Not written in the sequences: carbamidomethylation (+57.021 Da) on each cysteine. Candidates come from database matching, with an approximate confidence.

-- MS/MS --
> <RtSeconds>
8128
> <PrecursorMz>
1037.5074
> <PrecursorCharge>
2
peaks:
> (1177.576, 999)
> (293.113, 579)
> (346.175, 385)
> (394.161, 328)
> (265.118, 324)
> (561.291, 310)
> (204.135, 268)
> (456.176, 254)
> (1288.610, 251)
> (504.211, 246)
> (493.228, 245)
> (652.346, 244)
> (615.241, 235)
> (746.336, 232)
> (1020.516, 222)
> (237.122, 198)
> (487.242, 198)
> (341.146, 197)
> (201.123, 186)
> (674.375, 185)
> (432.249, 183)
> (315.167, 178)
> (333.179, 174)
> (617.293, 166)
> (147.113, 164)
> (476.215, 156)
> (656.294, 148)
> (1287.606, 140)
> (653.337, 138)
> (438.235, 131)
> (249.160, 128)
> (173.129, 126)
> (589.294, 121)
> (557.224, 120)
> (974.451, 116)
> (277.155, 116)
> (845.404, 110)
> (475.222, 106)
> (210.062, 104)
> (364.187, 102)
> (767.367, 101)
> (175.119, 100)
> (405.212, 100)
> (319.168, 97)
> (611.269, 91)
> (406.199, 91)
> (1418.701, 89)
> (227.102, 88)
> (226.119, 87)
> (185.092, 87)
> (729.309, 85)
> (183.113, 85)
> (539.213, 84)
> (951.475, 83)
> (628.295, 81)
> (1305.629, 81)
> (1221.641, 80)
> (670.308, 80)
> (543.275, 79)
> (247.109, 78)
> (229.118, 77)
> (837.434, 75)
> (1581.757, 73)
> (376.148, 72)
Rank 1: VTYEYLQPENYIEVEGK, near certain, 99%
Elemental formula: C95H140N20O32
Organism: Caenorhabditis elegans
Stretches of unproven order: V1-T2, P8-E9
What each peak is: y1 147.11, y2 204.14, y3 333.18, y4 432.25, y5 561.29, y6 674.38, y7 837.43, y8 951.48, y10 1177.58, y10 2+ 589.29, y11 1305.63, y12 1418.70, y13 1581.76, b2 201.12, b3 364.19, b4 493.23, b5 656.29, y3-H2O 315.17, y5-H2O 543.28, y11-H2O 1287.61, y11-NH3 1288.61, b2-H2O 183.11, b3-H2O 346.18, b4-H2O 475.22, a2 173.13, a5 628.30, internal-QP 226.12, internal-PE 227.10, internal-EV 229.12, internal-TY-CO 237.12, internal-TY-H2O 247.11, internal-YL-CO 249.16, internal-TY 265.12, internal-YL 277.16, internal-YE 293.11, internal-PEN 341.15, internal-TYE-H2O 376.15, internal-TYE 394.16, internal-YLQ 405.21, internal-EYL 406.20, internal-YEY 456.18, internal-PENY 504.21, internal-TYEY 557.22, internal-PENYI 617.29, internal-PENYIE 746.34

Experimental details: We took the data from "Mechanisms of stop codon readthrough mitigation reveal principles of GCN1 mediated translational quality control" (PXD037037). The study covers Caenorhabditis elegans and Homo sapiens. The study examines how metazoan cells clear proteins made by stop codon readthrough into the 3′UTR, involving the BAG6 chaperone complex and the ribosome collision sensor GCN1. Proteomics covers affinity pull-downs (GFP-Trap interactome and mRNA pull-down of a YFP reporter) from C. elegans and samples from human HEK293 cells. The peptides result from digestion with trypsin. Data were collected with HCD fragmentation on Q Exactive HF.